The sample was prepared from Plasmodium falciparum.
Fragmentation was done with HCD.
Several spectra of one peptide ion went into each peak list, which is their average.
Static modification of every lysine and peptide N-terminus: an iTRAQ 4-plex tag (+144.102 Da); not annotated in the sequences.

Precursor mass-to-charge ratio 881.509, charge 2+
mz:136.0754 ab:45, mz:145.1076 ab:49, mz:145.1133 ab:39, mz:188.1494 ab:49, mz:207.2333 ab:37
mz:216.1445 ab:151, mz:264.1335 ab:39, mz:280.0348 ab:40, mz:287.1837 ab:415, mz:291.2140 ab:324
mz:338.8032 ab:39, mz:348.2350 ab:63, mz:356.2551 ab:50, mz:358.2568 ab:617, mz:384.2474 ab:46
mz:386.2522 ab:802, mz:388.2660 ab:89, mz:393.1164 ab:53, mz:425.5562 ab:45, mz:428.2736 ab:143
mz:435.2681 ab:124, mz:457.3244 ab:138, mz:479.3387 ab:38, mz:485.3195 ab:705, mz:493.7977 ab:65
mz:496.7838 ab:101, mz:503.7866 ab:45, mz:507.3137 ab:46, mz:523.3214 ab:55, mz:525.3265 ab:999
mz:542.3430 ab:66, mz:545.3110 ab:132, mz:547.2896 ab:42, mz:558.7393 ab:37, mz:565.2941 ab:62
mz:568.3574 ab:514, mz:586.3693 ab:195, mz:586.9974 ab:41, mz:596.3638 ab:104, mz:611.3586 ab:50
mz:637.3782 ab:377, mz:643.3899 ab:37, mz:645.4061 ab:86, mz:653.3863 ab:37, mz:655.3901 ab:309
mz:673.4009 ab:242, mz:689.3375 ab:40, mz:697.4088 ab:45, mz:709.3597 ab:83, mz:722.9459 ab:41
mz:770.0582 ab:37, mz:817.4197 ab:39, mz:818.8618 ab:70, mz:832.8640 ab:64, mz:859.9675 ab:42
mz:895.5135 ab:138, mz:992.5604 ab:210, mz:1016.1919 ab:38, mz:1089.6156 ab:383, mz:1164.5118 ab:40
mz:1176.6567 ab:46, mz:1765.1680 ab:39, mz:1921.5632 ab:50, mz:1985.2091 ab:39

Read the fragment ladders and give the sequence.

In neutral form, the 2+ precursor at m/z 881.509 has a mass of 1761.003 Da.

y series (read from the C-terminus; start 19.018, water plus a proton):
y1 291.2140: +272.1962 = K(+144.10)
y2 428.2736: +137.0596 = H
y3 525.3265: +97.0529 = P
y4 596.3638: +71.0373 = A
y5 697.4088: +101.0450 = T
y7 895.5135: +198.1047 = tentatively P + T, order unknown
y8 992.5604: +97.0469 = P
y9 1089.6156: +97.0552 = P
y10 1176.6567: +87.0411 = S
MH+ exceeds the last y ion by 585.35, corresponding to a stretch of undetermined residues

Beginning at a proton (1.007), read the b ions from the N-terminus:
b1 216.1445: +215.1372 = A with the terminal +144.10
b2 287.1837: +71.0392 = A
b3 386.2522: +99.0685 = V
b4 485.3195: +99.0673 = V
b5 586.3693: +101.0498 = T
b6 673.4009: +87.0316 = S

Reading, N- to C-terminus: AAVVTSPP[198.1047 Da]TAPHK (unresolved stretches are given as masses).

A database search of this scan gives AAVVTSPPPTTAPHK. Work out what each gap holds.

PT accounts for the 198.1047 gap (calc. 198.100).
The peptide's calculated mass is 1761.003 Da.

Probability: 0.99
Fragment ions: 145.1076 is intact tag; 188.1494 is a1; 216.1445 is b1; 287.1837 is b2; 291.2140 is y1; 358.2568 is a3; 386.2522 is b3; 428.2736 is y2; 457.3244 is a4; 485.3195 is b4; 496.7838 is y8++; 507.3137 is y3-H2O; 525.3265 is y3; 545.3110 is y9++; 565.2941 is internal-PPPTTA; 568.3574 is b5-H2O; 586.3693 is b5; 596.3638 is y4; 645.4061 is a6; 655.3901 is b6-H2O; 673.4009 is b6; 697.4088 is y5; 895.5135 is y7; 992.5604 is y8; 1089.6156 is y9; 1176.6567 is y10